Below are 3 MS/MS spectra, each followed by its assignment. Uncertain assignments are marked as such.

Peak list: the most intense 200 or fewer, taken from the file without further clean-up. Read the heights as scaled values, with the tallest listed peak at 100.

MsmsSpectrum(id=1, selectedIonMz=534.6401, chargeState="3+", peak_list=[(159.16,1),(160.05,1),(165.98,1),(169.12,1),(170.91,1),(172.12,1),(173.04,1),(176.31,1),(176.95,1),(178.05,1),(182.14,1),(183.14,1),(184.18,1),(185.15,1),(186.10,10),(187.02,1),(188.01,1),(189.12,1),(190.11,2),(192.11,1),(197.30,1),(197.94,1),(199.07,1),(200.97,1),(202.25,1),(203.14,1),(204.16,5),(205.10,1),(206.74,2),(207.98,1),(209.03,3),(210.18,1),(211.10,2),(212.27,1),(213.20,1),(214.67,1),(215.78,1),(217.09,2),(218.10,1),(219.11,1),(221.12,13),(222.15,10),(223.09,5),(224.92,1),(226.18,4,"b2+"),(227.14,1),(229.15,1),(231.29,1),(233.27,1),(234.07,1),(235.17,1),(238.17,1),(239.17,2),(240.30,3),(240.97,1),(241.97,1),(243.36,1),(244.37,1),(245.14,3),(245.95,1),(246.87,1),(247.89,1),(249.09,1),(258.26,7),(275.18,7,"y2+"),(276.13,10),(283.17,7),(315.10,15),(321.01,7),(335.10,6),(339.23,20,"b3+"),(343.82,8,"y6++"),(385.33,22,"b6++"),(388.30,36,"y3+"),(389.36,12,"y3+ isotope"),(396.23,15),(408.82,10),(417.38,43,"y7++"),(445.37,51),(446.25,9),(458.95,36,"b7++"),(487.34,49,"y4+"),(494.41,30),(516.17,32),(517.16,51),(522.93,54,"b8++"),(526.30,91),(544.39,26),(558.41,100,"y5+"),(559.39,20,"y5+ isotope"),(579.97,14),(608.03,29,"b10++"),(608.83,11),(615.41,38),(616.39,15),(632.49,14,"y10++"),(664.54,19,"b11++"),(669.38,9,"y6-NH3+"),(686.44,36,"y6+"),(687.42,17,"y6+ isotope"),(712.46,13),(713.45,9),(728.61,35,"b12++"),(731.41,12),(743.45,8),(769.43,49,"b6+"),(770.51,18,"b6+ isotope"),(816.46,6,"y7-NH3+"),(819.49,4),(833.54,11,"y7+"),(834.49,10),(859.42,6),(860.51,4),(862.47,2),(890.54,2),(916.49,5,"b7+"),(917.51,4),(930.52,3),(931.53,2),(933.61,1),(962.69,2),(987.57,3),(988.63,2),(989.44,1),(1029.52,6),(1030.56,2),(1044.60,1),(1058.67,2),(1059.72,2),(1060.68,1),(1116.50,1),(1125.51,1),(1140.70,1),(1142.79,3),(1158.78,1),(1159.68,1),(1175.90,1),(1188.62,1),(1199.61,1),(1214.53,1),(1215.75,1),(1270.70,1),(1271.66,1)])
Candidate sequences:
1) KPIPFE[+57.0215]FQAVIQK | 40%
2) K[+57.0215]PIPFEFQAVIQK | 15%
3) [+57.0215]-KPIPFEFQAVIQK | 15%
4) none of these | 30%

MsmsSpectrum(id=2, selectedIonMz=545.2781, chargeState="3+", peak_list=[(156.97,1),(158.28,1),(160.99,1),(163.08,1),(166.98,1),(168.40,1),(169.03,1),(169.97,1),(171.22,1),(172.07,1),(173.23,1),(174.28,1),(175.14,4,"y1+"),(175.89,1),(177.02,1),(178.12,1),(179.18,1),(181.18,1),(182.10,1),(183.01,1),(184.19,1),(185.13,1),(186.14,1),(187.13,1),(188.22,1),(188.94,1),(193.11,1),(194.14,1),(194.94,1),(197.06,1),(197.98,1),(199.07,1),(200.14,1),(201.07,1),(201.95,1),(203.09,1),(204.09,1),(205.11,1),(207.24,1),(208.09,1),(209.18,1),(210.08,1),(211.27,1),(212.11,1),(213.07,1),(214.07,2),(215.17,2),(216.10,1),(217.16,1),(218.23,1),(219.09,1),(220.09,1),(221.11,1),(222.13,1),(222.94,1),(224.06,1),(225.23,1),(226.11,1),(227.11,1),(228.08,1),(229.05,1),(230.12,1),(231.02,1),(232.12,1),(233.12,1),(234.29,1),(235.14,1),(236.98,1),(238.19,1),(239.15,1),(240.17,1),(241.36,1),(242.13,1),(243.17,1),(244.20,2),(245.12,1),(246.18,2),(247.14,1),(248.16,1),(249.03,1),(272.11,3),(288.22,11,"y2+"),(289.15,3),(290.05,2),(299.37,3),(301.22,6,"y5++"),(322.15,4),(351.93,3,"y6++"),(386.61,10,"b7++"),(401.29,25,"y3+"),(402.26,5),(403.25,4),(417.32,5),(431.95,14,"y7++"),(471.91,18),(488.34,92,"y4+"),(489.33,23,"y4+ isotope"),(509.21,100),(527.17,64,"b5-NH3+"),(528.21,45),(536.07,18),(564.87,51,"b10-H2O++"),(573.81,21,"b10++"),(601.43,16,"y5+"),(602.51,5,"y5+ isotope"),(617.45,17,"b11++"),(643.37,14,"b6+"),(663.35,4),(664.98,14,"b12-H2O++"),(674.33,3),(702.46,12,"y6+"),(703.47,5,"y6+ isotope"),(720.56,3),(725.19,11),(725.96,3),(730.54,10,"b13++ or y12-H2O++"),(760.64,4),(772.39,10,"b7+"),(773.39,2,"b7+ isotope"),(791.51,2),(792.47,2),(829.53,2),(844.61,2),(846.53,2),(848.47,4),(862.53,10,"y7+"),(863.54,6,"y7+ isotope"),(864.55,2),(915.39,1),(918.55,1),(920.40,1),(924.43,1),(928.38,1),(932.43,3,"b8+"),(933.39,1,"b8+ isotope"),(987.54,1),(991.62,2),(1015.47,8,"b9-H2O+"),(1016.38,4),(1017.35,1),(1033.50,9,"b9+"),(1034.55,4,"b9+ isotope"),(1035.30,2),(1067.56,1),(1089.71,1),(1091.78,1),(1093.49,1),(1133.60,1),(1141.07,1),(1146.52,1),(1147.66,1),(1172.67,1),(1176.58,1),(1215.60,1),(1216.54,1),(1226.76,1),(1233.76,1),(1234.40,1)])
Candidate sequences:
1) VGSE[+57.0215]NVEC[+57.0215]TISILR | 60%
2) [+57.0215]-VGSENVEC[+57.0215]TISILR | 10%
3) none of these | 30%

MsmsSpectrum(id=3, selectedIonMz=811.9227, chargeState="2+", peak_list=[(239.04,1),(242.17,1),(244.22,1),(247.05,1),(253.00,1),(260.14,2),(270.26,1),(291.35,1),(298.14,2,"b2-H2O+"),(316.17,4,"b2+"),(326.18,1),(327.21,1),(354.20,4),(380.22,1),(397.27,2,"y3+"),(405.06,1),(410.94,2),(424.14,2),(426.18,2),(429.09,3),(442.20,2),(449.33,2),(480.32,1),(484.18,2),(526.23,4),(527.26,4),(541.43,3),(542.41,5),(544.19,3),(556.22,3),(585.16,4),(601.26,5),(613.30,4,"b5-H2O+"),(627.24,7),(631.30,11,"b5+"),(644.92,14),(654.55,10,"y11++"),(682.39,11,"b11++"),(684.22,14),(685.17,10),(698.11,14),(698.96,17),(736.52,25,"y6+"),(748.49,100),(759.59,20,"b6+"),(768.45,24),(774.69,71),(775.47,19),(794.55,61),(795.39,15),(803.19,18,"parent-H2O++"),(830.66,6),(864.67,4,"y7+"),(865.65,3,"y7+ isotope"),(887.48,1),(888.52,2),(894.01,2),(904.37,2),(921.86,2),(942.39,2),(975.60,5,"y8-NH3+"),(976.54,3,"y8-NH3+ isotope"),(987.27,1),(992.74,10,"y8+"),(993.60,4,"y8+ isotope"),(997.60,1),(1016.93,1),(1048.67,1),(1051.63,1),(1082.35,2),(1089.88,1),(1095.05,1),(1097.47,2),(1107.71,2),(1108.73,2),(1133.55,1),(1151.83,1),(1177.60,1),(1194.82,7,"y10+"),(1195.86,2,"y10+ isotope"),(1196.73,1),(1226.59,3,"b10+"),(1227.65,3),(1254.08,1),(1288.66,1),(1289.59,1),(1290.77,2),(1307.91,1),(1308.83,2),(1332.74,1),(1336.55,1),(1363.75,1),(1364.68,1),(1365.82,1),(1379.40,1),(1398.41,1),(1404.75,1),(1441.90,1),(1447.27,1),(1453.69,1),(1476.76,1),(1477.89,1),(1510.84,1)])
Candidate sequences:
1) EE[+57.0215]ISDQKPIEHIK | 30%
2) E[+57.0215]EISDQKPIEHIK | 25%
3) [+57.0215]-EEISDQKPIEHIK | 15%
4) none of these | 30%

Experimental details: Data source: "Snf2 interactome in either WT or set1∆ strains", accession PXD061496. Sample from Saccharomyces cerevisiae. Digest: trypsin. Spectra were acquired on Orbitrap Fusion. Fragment tolerance: 0.5 m/z.